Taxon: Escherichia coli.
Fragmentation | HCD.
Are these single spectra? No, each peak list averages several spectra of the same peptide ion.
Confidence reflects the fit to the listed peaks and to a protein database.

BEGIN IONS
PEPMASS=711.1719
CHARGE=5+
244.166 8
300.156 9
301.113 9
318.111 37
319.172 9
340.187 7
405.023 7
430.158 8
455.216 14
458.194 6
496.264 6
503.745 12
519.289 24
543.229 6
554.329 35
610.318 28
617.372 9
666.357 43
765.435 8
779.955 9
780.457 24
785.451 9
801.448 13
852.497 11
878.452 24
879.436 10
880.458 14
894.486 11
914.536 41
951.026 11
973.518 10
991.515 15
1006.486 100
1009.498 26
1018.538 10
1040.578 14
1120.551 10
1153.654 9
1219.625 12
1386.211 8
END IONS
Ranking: {"TIATEN(deam)APAAIGPYVQGVDLGN(deam)MIITSGQIPVNPK": "60%"}
Ions assigned:
y2+	244.166
y5+	554.329
y8+	852.497
y10+	1040.578
y11+	1153.654